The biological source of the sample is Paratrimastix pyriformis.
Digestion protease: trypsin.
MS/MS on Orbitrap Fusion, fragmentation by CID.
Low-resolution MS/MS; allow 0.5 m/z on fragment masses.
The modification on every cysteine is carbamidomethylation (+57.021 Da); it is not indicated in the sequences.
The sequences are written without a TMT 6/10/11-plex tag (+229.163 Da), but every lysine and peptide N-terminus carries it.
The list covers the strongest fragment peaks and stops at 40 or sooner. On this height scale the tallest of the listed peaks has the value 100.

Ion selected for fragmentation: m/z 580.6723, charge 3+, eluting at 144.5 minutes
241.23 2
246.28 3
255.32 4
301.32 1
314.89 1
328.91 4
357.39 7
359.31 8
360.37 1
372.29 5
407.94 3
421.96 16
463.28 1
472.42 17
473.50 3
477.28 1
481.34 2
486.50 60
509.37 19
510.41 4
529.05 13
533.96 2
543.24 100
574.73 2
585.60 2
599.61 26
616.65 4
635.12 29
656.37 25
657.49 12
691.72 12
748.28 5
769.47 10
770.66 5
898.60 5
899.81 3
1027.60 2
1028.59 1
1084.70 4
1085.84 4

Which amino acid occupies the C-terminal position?
That is arginine (R).

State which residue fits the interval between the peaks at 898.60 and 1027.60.
The difference is 129.00, which corresponds to glutamate (E), residue mass 129.04.

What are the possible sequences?
AAHFGEELLALLAR (99%)

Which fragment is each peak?
246.28 -> y(2), 359.31 -> y(3), 472.42 -> y(4), 769.47 -> y(7), 898.60 -> y(8), 1027.60 -> y(9), 616.65 -> y(11)^2+, 301.32 -> b(1), 372.29 -> b(2), 509.37 -> b(3), 255.32 -> b(3)^2+, 656.37 -> b(4), 357.39 -> b(5)^2+, 421.96 -> b(6)^2+, 486.50 -> b(7)^2+, 599.61 -> b(9)^2+, 635.12 -> b(10)^2+, 691.72 -> b(11)^2+, 481.34 -> a(3), 360.37 -> y(3) isotope, 473.50 -> y(4) isotope, 510.41 -> b(3) isotope, 657.49 -> b(4) isotope, 770.66 -> y(7) isotope, 1028.59 -> y(9) isotope